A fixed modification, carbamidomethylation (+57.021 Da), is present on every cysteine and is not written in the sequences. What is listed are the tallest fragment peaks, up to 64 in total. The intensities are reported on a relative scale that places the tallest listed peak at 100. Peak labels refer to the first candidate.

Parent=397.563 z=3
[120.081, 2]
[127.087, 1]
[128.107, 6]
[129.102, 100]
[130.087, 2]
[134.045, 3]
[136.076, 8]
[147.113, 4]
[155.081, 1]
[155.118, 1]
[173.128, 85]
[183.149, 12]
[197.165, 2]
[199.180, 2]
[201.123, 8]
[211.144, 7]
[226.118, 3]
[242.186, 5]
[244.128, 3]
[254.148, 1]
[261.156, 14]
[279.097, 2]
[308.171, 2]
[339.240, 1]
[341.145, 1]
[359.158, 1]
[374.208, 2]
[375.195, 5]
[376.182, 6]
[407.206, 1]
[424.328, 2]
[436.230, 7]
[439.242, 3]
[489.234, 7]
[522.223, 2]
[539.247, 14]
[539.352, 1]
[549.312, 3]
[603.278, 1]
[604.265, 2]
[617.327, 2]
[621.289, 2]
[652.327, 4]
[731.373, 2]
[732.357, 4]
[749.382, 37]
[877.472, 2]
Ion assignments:
147.113  y1 +K
261.156  y2 +N
376.182  y3 +D
539.247  y4 +Y
652.327  y5 +I
749.382  y6 +P
375.195  y6^2
877.472  y7 +K
439.242  y7^2
201.123  b2 +SI
539.352  b5 +IKP
129.102  y1-18
130.087  y1-17
244.128  y2-17
359.158  y3-17
522.223  y4-17
731.373  y6-18
732.357  y6-17
173.128  a2
183.149  int(PI-28)
211.144  int(PI)
242.186  int(IK)
279.097  int(YD)
339.240  int(IKP)
374.208  int(PIY)
489.234  int(PIYD)
603.278  int(PIYDN)
136.076  immonium Y
Possible sequences:
- SIIKPIYDNK 0.99
Chemical formula: C55H91N13O16 | Monoisotopic mass: 1189.6707 Da | Bonds covered: 8 of 9 | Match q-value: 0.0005 | From protein: Acetyltransferase component of pyruvate dehydrogenase complex (aceF, Q5ZVD7) | Taxon: Legionella pneumophila | Observed mass: 1189.667 Da | Residues the ladder does not order: S1-I2

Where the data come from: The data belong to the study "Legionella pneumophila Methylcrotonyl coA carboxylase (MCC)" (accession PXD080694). Species in the dataset: Legionella pneumophila subsp. pneumophila and Legionella pneumophila subsp. pneumophila str. Philadelphia 1. Recorded for this sample: strain: Philadelphia 1 (ATCC 33152); extract: StrepXT affinity purification, SDS-PAGE gel band. The sample was digested using trypsin. Acquisition instrument: Orbitrap Exploris 240.